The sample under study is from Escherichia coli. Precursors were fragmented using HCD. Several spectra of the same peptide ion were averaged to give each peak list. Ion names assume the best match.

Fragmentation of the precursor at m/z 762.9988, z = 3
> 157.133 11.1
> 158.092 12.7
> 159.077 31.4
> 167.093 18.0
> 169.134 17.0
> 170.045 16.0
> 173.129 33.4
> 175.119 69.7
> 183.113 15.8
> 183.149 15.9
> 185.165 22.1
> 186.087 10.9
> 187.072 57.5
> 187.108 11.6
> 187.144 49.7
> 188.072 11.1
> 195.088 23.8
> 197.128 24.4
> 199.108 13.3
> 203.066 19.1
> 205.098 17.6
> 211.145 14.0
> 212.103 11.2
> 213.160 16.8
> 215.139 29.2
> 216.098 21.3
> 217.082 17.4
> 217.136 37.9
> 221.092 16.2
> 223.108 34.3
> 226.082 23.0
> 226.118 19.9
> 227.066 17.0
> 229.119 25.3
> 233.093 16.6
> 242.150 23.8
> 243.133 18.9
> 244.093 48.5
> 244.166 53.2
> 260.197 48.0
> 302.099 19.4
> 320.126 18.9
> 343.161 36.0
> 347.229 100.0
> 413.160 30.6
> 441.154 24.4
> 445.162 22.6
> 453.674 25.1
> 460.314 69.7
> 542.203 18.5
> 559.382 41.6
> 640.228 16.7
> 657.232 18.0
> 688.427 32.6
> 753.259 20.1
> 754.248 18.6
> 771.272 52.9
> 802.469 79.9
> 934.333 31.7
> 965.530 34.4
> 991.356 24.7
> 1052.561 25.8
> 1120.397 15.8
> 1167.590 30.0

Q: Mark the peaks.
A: y2 = 260.197 | y3 = 347.229 | y4 = 460.314 | y5 = 559.382 | y6 = 688.427 | y7 = 802.469 | y8 = 965.530 | y9 = 1052.561 | y10 = 1167.590 | b4 = 441.154 | b5 = 542.203 | b6 = 657.232 | b7 = 771.272 | b8 = 934.333 | b9 = 991.356 | b10 = 1120.397 | b7-H2O = 753.259 | b7-NH3 = 754.248 | a4 = 413.160 | GED internal = 302.099 | NEV internal = 343.161

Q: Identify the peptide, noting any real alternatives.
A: MDGHTDNYGEDSYNEVLSLK - very strong

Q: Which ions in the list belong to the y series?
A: y2, y3, y4, y5, y6, y7, y8, y9 and y10.

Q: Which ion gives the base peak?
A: What appears at m/z 347.229 is y3, namely the last 3 residues (SLK), charge 1+.

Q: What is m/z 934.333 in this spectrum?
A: That peak, m/z 934.333, is b8: the first 8 residues (MDGHTDNY), charge 1+.